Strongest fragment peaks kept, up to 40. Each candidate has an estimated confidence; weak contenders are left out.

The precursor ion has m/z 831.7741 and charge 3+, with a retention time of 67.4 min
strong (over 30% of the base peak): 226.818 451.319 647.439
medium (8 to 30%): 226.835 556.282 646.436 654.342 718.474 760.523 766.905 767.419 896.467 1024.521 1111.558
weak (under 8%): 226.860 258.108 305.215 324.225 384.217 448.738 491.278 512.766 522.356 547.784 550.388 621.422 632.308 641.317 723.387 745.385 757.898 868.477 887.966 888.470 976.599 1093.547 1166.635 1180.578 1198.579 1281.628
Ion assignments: 451.32 y1; 550.39 y2; 647.44 y3; 324.23 y3++; 760.52 y4; 976.60 y6; 491.28 b2; 654.34 b3; 767.42 b4; 896.47 b5; 1024.52 b6; 1111.56 b7; 1198.58 b8; 1093.55 b7-H2O; 1180.58 b8-H2O; 1281.63 b9-H2O; 868.48 a5; 258.11 internal-EQ; 305.22 cleaved tag
First choice: (tmtpro)-ADYLEQSSTM(ox)ASEIPVK(tmtpro)
Posterior probability: 0.99
Also possible: -
Molecular formula: C96[13C]14H179N21[15N]4O37S; Monoisotopic mass: 2492.2966 Da; Error: +1.6 ppm; Bonds covered: 12 of 16; Protein: 2-oxoadipate dioxygenase/decarboxylase (Bd2420, Q6MKH3); Location: 204-220; Taxon: Bdellovibrio bacteriovorus; Neutral mass: 2492.300 Da; Residues whose order the peaks leave open: A1-D2, T9-A11, S12-E13

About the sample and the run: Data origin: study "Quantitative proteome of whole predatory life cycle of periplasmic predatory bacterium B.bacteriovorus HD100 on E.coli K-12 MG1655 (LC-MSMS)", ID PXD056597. The sample analysed here came from Bdellovibrio bacteriovorus HD100. Experimental condition: strain: HD100 and K-12 MG1655; material: cell pellet; genotype: wild type; medium: Ca/HEPES buffer. The sample was digested using trypsin. Instrument: Orbitrap Fusion Lumos.